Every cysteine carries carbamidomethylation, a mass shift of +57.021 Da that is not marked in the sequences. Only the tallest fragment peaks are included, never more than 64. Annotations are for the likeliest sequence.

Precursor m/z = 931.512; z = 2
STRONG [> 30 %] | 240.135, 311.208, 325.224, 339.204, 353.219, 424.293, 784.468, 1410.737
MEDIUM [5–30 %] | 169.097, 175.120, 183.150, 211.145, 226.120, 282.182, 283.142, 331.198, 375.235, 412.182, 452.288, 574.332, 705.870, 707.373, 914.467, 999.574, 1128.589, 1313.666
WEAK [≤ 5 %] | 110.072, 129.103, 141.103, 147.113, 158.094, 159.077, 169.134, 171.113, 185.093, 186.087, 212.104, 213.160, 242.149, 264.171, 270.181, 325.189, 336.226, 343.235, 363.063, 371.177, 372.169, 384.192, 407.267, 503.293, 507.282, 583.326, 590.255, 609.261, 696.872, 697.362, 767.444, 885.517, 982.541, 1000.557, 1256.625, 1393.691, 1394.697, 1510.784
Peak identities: {"175.12": "y1 +R", "375.24": "y3 +SI", "503.29": "y4 +Q", "574.33": "y5 +A", "784.47": "y7 +PI", "885.52": "y8 +T", "999.57": "y9 +N", "1128.59": "y10 +E", "1313.67": "y12 +GQ", "1410.74": "y13 +P", "705.87": "y13^2+", "211.15": "b2 +IP", "282.18": "b3 +A", "353.22": "b4 +A", "452.29": "b5 +V", "158.09": "y1-17", "767.44": "y7-17", "982.54": "y9-17", "1393.69": "y13-17", "696.87": "y13-18^2+", "697.36": "y13-17^2+", "264.17": "b3-18", "183.15": "a2", "325.22": "a4", "424.29": "a5", "141.10": "int PA-28", "169.10": "int PA", "171.11": "int AV", "186.09": "int GQ", "240.14": "int PAA", "242.15": "int AAV", "283.14": "int PGQ", "325.19": "int AVPG", "339.20": "int PAAV", "412.18": "int PGQE", "1394.70": "y13-17 isotope"}
Suggested sequence: IPAAVPGQENTPIAQSIR
Confidence in the match: 0.99
Alternative assignments: none
Bond coverage: 13 of 17 | Source protein: FAR1 domain-containing protein (NCU07855, Q7SBV3) | Protein positions: 407-424 | Species: Neurospora crassa | Precursor neutral mass: 1861.009 Da | Stretches of unproven order: I1-P2, G7-Q8, P12-I13, S16-I17

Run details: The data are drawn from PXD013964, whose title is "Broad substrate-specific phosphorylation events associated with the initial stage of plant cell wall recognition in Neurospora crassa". Biological source: Neurospora crassa. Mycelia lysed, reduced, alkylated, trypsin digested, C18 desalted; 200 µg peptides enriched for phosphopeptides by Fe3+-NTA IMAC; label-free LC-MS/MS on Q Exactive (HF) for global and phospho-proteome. Sample details: strain: FGSC 2489; genotype: wild type; medium: Vogel's salts, pre-grown on 2% sucrose; treatment: cellobiose; dose: 0.5%; time: 2 minute. Protease: trypsin.